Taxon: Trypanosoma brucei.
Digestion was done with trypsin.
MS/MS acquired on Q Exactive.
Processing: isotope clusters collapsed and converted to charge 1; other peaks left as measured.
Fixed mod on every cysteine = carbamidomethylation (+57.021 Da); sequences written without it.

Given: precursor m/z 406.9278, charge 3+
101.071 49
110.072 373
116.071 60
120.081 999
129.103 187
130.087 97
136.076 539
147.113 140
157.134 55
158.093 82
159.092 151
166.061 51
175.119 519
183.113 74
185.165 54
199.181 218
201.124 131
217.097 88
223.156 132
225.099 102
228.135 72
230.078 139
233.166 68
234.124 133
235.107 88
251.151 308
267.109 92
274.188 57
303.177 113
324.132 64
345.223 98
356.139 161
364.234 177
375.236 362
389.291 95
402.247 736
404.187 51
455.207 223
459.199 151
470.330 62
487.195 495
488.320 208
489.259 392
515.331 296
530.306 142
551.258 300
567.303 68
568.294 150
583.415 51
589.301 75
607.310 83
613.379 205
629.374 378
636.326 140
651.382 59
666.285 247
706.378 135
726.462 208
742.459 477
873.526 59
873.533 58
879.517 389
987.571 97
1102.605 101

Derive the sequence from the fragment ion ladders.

The neutral mass is 1217.762 Da for the 3+ precursor at m/z 406.9278.

y fragments, read from the C-terminus, starting with one water and one proton (19.018):
y1 175.119: +156.101 = R
y3 402.247: +227.128 = a mass that would fit A + R, or L/I + N, or Q + V
y4 530.306: +128.059 = Q
y5 629.374: +99.068 = V
y6 742.459: +113.085 = L/I
y7 879.517: +137.058 = H
Gap between the last y ion and the whole peptide (MH+): 339.25 = a gap, not read here

Together the steps give <339.25>HLVQ<227.128>R, with each open stretch written as its mass. L = Leu or Ile.

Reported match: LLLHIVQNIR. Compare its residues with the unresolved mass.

- LLL: calculated 339.252, observed 339.25
- NI: calculated 227.127, observed 227.128
Total: 1217.761 Da calculated, 1217.762 Da from the precursor.

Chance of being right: 0.99
Annotated peaks: 101.071 -> immonium Q | 110.072 -> immonium H | 158.093 -> y(1)-NH3 | 175.119 -> y(1) | 199.181 -> a(2) | 364.234 -> int. LLH | 402.247 -> y(3) | 530.306 -> y(4) | 629.374 -> y(5) | 742.459 -> y(6) | 879.517 -> y(7)